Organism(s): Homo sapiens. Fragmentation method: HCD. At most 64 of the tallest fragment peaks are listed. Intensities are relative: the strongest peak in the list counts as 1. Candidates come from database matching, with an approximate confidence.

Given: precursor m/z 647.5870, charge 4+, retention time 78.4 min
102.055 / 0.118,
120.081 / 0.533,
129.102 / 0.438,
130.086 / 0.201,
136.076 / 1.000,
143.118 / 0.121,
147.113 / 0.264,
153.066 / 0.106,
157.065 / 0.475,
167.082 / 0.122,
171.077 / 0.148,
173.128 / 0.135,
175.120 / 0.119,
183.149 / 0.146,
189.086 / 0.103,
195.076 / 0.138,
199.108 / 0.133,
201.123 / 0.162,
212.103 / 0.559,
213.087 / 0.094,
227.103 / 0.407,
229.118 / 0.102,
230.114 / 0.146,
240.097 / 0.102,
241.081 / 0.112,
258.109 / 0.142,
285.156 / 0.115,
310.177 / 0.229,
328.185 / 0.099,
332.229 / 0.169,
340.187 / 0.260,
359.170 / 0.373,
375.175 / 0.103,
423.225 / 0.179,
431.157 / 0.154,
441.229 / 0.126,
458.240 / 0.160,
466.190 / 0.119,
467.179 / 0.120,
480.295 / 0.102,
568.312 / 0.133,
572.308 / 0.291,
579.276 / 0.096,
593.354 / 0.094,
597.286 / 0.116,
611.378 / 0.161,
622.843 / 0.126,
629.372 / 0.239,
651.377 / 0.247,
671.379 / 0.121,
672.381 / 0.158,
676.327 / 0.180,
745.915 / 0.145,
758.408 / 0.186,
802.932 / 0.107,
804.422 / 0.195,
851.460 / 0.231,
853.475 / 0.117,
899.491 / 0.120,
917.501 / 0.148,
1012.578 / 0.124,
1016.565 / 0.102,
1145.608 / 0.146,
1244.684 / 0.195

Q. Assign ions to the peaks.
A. y1 +K 147.11 | y3 +GK 332.23 | y6 +NDD 676.33 | y7 +K 804.42 | y8 +I 917.50 | y9 +V 1016.57 | y10 +E 1145.61 | y11 +V 1244.68 | y11^2+ 622.84 | y12^2+ +V 672.38 | y13^2+ +F 745.92 | y14^2+ +N 802.93 | y15^2+ +P 851.46 | b2 +QE 258.11 | b5 +PEL 597.29 | y1-18 129.10 | y1-17 130.09 | y8-18 899.49 | b2-18 240.10 | b2-17 241.08 | b4-18 466.19 | b4-17 467.18 | b5-18 579.28 | a2 230.11 | int. VVE-18 310.18 | int. VVE 328.19 | int. PEL 340.19 | int. PNF 359.17 | int. PNFV 458.24 | imm E 102.06 | imm F 120.08

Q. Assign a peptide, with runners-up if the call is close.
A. QEPELTSTPNFVVEVIKNDDGKK
Reliability: near certain

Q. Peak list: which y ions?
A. y1, y3, y6, y7, y8, y9, y10, y11, y12, y13, y14 and y15.

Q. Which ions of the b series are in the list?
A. b2 and b5.

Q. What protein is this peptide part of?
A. Complement component 1 Q subcomponent-binding protein, mitochondrial (C1QBP, Q07021), residues 158 to 180.